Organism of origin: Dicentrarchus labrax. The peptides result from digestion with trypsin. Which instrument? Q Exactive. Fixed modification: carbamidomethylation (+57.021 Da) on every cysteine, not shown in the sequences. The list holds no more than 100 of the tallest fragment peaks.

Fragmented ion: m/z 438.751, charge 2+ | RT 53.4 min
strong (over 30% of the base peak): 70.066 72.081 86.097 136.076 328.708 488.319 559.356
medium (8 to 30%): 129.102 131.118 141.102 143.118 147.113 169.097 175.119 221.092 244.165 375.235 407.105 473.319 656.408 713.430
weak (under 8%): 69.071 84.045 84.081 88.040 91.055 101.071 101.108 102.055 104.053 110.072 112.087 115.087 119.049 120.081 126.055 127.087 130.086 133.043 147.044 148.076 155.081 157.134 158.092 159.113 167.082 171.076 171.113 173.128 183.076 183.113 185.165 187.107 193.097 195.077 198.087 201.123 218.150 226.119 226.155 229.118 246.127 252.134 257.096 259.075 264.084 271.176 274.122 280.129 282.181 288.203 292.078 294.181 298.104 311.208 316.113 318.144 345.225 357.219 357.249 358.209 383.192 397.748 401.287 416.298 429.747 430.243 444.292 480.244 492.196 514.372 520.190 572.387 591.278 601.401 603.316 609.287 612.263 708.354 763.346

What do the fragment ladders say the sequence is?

Neutral mass 875.487 Da (precursor m/z 438.751, 2+).

Here is the y series, read from the C-terminus and starting from water plus a proton (19.018):
y1 175.119: +156.101 = R
y2 288.203: +113.084 = L/I
y3 375.235: +87.032 = S
y4 488.319: +113.084 = L/I
y5 559.356: +71.037 = A
y6 656.408: +97.052 = P
y7 713.430: +57.022 = G
Delta (MH+ - last y): 163.06 = Y

b ladder, starting at 1.007 for a proton, read from the N-terminus:
b2 221.092: +220.085 = a gap that fits G + Y (order open)
b3 318.144: +97.052 = P

The assignment is YGPALSIR, and calculation gives its mass as 875.487 Da. The steps do not tell L from I, so the letters chosen there are not shown by the ladders.

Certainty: 99%
What each peak is: y1 +R = 175.119, y2 +I = 288.203, y3 +S = 375.235, y4 +L = 488.319, y5 +A = 559.356, y6 +P = 656.408, y6^2 = 328.708, y7 +G = 713.430, y7^2 = 357.219, b2 +YG = 221.092, b3 +P = 318.144, y1-NH3 = 158.092, y2-NH3 = 271.176, y3-NH3 = 358.209, a2 = 193.097, precursor-H2O^2 = 429.747, int GP-CO = 127.087, int PA-CO = 141.102, int GP = 155.081, int PA = 169.097, int LS-CO = 173.128, int LS-H2O = 183.113, int LS = 201.123, int GPA = 226.119, int PAL = 282.181, Imm-P = 70.066, Imm-L/I = 86.097, Imm-R-NH3 = 112.087, Imm-Y = 136.076